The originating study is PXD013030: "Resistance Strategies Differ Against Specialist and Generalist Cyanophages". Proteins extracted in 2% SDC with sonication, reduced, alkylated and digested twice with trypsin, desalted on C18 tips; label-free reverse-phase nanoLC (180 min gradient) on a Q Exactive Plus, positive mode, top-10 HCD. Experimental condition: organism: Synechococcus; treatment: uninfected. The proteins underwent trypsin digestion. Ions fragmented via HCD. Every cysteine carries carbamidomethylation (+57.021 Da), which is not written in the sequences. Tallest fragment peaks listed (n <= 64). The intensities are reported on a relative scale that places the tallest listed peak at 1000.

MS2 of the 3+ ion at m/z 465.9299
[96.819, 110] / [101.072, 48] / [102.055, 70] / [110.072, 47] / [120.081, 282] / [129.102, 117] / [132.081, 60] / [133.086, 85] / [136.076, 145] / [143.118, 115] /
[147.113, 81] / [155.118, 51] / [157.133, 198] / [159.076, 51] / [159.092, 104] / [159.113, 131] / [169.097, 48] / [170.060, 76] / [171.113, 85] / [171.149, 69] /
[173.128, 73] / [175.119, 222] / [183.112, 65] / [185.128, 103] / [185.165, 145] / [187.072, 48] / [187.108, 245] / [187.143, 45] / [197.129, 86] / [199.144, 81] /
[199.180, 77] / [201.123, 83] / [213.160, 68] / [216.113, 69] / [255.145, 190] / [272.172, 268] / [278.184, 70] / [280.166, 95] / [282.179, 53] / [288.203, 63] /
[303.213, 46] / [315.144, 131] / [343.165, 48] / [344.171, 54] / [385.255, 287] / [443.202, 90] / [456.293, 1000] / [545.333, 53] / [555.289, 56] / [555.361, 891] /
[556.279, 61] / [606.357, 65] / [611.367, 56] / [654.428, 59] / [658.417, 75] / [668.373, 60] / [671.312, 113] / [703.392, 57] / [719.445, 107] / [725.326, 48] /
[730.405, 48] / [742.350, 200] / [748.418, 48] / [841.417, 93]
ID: WQQLDAVVAIPR, probability 99%
Modifications: none
Theoretical neutral mass: 1394.7670 Da
Precursor error: +0.6 ppm
Share of listed intensity explained: 59%
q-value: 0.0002
Neutral mass: 1394.768 Da
Fragment matches: {"456.293": "y4+", "555.361": "y5+", "385.255": "y3+", "272.172": "y2+", "175.119": "y1+", "742.350": "b6+", "157.133": "internal AI-CO", "255.145": "y2-NH3+", "315.144": "b2+", "143.118": "internal AV-CO", "671.312": "b5+", "159.092": "immonium W", "185.128": "internal AI", "841.417": "b7+", "443.202": "b3+", "171.113": "internal AV", "199.144": "internal VV", "278.184": "y5++", "171.149": "internal VV-CO", "654.428": "y6+", "282.179": "internal AIP", "159.076": "internal DA-CO", "187.072": "internal DA", "101.072": "immonium Q", "725.326": "b6-NH3+"}